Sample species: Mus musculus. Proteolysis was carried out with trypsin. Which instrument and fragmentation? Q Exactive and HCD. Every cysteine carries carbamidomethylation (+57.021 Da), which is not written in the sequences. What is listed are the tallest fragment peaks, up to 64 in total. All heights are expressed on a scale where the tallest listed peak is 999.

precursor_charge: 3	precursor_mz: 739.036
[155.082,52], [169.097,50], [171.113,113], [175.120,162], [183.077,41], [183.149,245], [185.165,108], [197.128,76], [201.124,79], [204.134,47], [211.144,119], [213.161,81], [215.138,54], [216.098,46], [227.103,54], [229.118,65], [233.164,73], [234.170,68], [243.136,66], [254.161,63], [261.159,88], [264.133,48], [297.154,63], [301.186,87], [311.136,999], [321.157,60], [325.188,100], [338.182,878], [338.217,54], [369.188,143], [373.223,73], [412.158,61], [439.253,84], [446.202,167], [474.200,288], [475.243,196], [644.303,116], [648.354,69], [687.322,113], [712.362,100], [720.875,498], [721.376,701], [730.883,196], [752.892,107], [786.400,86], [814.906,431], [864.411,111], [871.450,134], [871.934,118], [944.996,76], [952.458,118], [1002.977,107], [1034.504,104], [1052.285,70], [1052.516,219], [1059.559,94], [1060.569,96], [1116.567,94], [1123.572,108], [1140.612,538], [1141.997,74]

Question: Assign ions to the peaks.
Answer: b3 (311.136), y2 (338.182), y12(2+) M+1 (721.376), y12(2+) (720.875), y14(2+) (814.906), b4 (474.200), int PI-CO (183.149), y3 (475.243), a4 (446.202), y1 (175.120), y15(2+) (871.450), int PI (211.144), b6 (644.303), y5 (687.322), int LG (171.113), int PIN (325.188), y12-NH3(2+) (712.362), y9 (1116.567), y13(2+) (786.400), int PFK (373.223), y2-NH3 (321.157), a2 (155.082), b2 (183.077)

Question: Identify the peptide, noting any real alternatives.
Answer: {"[-17.0265]-QAQYLGMPINGPFKPDHYR": "99%"}